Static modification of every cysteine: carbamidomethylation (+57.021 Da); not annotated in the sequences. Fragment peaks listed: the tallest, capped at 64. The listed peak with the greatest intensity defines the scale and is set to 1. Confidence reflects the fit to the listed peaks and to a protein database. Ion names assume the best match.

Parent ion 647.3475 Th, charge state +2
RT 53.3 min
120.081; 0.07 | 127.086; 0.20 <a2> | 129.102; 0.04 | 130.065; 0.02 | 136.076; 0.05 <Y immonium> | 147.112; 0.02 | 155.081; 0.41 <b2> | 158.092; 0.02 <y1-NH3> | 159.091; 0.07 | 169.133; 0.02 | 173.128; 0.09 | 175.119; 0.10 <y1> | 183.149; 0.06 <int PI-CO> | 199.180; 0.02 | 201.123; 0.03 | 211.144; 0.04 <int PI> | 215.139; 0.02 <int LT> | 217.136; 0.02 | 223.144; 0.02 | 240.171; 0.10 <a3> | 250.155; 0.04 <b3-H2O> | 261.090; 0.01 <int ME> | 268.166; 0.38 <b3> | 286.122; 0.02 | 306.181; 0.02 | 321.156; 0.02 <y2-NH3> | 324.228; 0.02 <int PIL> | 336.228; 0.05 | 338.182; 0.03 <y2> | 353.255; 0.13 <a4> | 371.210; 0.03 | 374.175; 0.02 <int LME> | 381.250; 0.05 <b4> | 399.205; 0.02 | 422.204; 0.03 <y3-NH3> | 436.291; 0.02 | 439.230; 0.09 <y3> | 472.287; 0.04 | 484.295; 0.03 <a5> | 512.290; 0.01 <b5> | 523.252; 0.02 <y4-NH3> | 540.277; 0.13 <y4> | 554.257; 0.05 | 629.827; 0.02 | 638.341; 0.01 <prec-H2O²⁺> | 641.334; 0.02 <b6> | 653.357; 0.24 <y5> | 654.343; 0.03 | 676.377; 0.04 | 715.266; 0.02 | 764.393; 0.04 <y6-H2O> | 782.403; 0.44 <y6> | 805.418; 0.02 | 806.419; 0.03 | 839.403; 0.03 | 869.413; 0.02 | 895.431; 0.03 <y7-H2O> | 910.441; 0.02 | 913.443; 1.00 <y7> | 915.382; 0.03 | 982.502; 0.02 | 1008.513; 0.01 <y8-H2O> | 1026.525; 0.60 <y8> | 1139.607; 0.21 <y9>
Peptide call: GPILMELTTYR
Assignment confidence: 0.99
Modified residues: none
Molecular formula: C58H96N14O17S
Error: +0.5 ppm
Intensity explained: 83%
Stretches of unproven order: G1-P2

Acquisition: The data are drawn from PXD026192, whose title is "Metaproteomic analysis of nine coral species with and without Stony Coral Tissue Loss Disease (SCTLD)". Proteolytic enzyme: trypsin. Instrument of acquisition: Orbitrap Fusion Lumos.